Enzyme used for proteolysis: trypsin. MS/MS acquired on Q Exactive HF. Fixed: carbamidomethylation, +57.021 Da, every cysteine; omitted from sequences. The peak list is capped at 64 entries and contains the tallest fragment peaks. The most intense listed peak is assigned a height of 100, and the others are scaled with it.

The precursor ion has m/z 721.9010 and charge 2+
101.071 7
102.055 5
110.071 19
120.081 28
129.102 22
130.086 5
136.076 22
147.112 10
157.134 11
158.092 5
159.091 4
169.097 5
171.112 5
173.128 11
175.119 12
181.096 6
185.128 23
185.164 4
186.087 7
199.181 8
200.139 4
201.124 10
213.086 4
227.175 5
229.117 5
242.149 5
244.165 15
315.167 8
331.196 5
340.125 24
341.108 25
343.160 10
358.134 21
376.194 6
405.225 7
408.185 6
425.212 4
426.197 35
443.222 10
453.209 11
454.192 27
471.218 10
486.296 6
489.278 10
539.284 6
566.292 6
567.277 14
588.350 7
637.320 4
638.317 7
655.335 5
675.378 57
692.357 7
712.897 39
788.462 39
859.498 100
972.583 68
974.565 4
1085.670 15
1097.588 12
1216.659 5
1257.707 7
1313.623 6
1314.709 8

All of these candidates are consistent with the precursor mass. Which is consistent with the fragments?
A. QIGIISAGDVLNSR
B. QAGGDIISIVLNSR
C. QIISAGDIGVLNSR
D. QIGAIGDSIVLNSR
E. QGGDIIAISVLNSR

Choose E, QGGDIIAISVLNSR. b and y ions matched to peaks: 5 for A, 6 for B, 5 for C, 7 for D and 14 for E.

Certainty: secure
Labelled peaks: 859.498 (y8), 972.583 (y9), 675.378 (y6), 788.462 (y7), 712.897 (prec-H2O(2+)), 454.192 (b5-NH3), 341.108 (b4-NH3), 340.125 (b4-H2O), 185.128 (int(IA)), 358.134 (b4), 1085.670 (y10), 567.277 (b6-NH3), 175.119 (y1), 173.128 (int(IS-CO)), 453.209 (b5-H2O), 157.134 (int(IA-CO)), 443.222 (a5), 489.278 (y4), 471.218 (b5), 201.124 (int(IS)), 343.160 (int(GGDI)), 315.167 (int(LNS)), 199.181 (int(II-CO)), 101.071 (a1), 588.350 (y5), 638.317 (b7-NH3), 186.087 (b2), 1257.707 (y12), 376.194 (y3), 566.292 (b6-H2O), 655.335 (b7), 229.117 (int(DI)), 227.175 (int(II)), 158.092 (a2)